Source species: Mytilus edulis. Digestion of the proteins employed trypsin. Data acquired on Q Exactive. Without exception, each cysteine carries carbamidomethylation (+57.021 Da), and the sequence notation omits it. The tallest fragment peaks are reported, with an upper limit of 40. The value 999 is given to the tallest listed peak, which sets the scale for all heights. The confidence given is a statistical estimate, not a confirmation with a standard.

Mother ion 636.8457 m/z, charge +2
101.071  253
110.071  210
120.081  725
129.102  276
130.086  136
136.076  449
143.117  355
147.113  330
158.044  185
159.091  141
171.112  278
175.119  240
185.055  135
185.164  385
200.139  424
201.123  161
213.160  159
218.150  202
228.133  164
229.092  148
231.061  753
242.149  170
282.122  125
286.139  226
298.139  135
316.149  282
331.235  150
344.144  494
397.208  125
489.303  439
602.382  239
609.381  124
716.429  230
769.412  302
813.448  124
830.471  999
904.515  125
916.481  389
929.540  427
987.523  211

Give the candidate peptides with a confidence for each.
N[Deamidated]DLVNNLGTIAK [0.98]

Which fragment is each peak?
129.102 → y1-H2O
130.086 → y1-NH3
143.117 → internal LG-CO
147.113 → y1
171.112 → internal LG
185.164 → internal LV-CO
200.139 → y2-H2O
201.123 → y2-NH3
213.160 → internal LV
218.150 → y2
228.133 → internal NL
229.092 → internal NN
231.061 → b2
316.149 → a3
331.235 → y3
344.144 → b3
489.303 → y5
602.382 → y6
716.429 → y7
813.448 → y8-NH3
830.471 → y8
929.540 → y9

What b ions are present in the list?
b2 and b3.